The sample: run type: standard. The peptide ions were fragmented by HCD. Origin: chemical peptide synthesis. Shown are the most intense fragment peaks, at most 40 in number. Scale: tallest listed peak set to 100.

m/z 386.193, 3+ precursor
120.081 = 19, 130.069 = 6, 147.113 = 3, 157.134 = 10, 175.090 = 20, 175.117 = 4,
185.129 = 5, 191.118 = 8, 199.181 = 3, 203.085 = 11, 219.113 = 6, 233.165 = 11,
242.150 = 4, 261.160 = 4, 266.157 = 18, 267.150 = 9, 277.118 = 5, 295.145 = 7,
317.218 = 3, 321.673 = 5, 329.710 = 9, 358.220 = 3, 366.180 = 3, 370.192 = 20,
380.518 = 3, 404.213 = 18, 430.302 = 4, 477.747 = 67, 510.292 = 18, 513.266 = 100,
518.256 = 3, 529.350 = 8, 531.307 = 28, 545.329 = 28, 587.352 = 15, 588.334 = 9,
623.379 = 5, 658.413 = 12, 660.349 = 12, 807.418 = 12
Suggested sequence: MAFFEPKMR (prob. 99%)
PTMs: none; Stretches of unproven order: P6-M8
Identified fragments: imm(F) = 120.081 | a(2) = 175.090 | y(1) = 175.117 | internal AF-CO = 191.118 | b(2) = 203.085 | internal AF = 219.113 | y(4)++ = 266.157 | internal FF-CO = 267.150 | internal FE = 277.118 | internal FF = 295.145 | y(5)-H2O++ = 321.673 | internal AFF = 366.180 | p-NH3+++ = 380.518 | y(6)++ = 404.213 | y(7)++ = 477.747 | y(8)++ = 513.266 | y(4) = 531.307 | y(5) = 660.349 | y(6) = 807.418